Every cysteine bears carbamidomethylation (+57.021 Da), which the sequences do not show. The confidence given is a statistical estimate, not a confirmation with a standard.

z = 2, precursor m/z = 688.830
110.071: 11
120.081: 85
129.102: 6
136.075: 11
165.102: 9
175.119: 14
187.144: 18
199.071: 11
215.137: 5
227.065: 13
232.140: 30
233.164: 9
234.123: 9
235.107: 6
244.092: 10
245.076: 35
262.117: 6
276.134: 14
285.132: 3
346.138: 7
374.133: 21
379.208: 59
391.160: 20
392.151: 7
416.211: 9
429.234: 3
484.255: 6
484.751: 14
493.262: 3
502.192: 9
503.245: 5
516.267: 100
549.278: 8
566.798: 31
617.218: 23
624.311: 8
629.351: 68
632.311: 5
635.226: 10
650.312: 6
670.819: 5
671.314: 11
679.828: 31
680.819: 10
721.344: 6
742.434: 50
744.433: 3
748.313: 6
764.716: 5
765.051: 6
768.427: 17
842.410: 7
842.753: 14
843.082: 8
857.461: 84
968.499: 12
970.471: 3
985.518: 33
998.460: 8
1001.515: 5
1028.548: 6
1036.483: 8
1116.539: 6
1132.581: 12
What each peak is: H immonium = 110.07, F immonium = 120.08, y1 = 175.12, b2-H2O = 227.07, y2 = 232.14, int. QD = 244.09, b2 = 245.08, int. FQ = 276.13, int. HF = 285.13, b3-H2O = 374.13, y3 = 379.21, int. DFQ = 391.16, y7 2+ = 429.23, y8-H2O 2+ = 484.26, y8-NH3 2+ = 484.75, y8 2+ = 493.26, b4-H2O = 502.19, y4 = 516.27, y9 2+ = 566.80, b5-H2O = 617.22, y10 2+ = 624.31, y5 = 629.35, b5 = 635.23, parent-H2O 2+ = 679.83, y6 = 742.43, b6 = 748.31, y7 = 857.46, y8-NH3 = 968.50, y8 = 985.52, b8 = 998.46, y9 = 1132.58
Candidate: EDFQDLLHFGR
How sure: 99%
Alternative assignments: -
PTMs: none
Calculated mass: 1375.6521 Da
Cleavages seen: 10 of 10
Protein: WD repeat-containing protein 20 (WDR20, Q8TBZ3)
Neutral mass: 1375.645 Da
Order taken from the database: none

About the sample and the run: The analysed material came from Homo sapiens. Method used for fragmentation: HCD.